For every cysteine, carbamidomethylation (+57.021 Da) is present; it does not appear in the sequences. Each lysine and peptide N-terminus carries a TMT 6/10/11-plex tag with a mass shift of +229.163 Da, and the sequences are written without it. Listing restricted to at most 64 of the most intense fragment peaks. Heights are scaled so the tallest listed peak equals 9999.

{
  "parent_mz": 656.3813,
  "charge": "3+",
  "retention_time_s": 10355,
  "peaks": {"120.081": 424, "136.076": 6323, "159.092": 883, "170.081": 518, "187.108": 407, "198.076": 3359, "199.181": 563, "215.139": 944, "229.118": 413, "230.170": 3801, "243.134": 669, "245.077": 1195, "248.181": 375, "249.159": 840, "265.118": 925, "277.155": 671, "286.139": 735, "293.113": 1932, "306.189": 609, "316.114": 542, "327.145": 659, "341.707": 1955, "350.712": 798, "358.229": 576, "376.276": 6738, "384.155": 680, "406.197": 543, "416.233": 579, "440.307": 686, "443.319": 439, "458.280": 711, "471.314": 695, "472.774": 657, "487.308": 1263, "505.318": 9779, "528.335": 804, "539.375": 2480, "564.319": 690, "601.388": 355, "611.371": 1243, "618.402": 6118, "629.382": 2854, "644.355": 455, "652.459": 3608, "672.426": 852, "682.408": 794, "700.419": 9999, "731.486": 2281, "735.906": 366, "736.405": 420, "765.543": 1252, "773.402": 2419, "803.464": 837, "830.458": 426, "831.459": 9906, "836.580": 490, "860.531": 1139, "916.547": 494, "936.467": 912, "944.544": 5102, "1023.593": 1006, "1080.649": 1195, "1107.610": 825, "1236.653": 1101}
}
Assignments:
- 700.42: b6
- 831.46: b7
- 505.32: y2
- 376.28: y1
- 136.08: imm. Y
- 618.40: y3
- 944.54: b8
- 230.17: tag ion
- 629.38: b5
- 731.49: y4
- 293.11: int YE
- 487.31: y2-H2O
- 611.37: b5-H2O
- 860.53: y5
- 1236.65: b10
- 1023.59: y6
- 215.14: int EL-CO
- 265.12: int YE-CO
- 672.43: a6
- 249.16: int LY-CO
- 803.46: a7
- 1107.61: b9
- 528.34: b4
- 682.41: b6-H2O
- 471.31: b3
- 277.16: int LY
- 243.13: int EL
- 358.23: b2
- 406.20: int LYE
- 916.55: a8
- 443.32: a3
- 601.39: a5
Proposed sequence: AGLGTAMLYELIEK [0.99]
Molecular formula: C84[13C]8H153N17[15N]2O25S
Monoisotopic mass: 1966.1215 Da
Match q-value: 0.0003
Protein: E3 ubiquitin-protein ligase RNF25 (RNF25, Q96BH1)
Protein positions: 107-120
Observed mass: 1966.122 Da
Order taken from the database: A1-G2

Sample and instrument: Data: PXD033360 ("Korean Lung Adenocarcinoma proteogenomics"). The sample under study is from Homo sapiens. Sample conditions: material: lung tissue; clinical group: never-smoker lung adenocarcinoma without EGFR or ALK alteration; extract: tryptic peptides, high-pH reversed-phase fraction, global proteome; fraction: 10. Protease for the digest: trypsin. Measured on Q Exactive (HCD).